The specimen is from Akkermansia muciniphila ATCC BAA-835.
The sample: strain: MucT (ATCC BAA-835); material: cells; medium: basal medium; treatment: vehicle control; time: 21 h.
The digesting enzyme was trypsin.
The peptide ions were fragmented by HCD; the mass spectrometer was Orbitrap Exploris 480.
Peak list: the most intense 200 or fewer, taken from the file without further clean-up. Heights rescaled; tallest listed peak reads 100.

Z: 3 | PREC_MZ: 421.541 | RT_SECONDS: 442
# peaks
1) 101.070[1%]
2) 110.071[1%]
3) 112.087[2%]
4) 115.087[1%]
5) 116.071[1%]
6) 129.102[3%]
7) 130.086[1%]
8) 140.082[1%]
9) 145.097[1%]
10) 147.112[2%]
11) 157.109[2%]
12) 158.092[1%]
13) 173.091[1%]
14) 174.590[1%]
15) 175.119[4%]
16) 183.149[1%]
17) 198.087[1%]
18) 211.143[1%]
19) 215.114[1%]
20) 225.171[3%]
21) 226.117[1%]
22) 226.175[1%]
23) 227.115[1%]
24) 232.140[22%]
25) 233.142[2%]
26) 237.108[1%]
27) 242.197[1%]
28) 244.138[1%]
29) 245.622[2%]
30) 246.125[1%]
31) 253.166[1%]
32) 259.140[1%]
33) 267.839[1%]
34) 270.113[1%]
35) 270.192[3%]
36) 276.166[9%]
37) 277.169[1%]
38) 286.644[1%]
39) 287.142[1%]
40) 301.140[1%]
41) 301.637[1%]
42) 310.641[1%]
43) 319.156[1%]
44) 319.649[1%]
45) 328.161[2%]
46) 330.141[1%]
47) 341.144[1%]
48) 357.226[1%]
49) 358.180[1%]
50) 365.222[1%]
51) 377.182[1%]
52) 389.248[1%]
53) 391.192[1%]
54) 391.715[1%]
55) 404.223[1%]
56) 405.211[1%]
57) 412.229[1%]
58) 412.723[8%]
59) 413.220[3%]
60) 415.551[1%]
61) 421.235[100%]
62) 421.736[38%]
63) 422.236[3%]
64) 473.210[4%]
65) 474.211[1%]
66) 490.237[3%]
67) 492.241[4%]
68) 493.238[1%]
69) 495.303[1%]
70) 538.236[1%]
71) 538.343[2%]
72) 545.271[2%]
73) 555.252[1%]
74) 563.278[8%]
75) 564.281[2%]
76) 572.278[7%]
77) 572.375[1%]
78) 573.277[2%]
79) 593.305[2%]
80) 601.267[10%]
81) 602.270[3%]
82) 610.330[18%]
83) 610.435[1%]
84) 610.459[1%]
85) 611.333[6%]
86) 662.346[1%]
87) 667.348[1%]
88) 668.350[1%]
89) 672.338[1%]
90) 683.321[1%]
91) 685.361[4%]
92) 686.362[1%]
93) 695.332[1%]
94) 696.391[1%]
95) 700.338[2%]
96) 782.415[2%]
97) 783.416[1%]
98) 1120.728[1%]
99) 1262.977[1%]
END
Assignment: SRNDQVATDTR
Conf.: confident
Lower-ranked matches: none
Intensity explained: 19%; Cleavages seen: 9 of 10; Neutral mass: 1261.601 Da; Order taken from the database: S1-R2
Peak identities:
- 601.267: b(5)
- 276.166: y(2)
- 563.278: y(5)
- 492.241: y(4)
- 473.210: b(4)
- 175.119: y(1)
- 602.270: b(5)+i
- 573.277: a(5)
- 700.338: b(6)
- 157.109: y(1)-H2O
- 545.271: y(5)-H2O
- 112.087: R-NH3 immonium
- 564.281: y(5)+i
- 391.192: y(3)
- 158.092: y(1)-NH3
- 662.346: y(6)
- 672.338: a(6)
- 474.211: b(4)+i
- 277.169: y(2)+i
- 237.108: b(4)²⁺
- 301.140: b(5)²⁺
- 358.180: b(3)
- 101.070: Q immonium
- 259.140: y(2)-NH3
- 244.138: b(2)
- 377.182: b(7)-H2O²⁺
- 227.115: b(2)-NH3
Likely co-fragmented peptide: RIPQDGR (2+), giving y(2) 232.140, b(2) 270.192, b(4) 495.303, y(5) 572.278, b(5) 610.330, b(6) 667.348, y(6) 685.361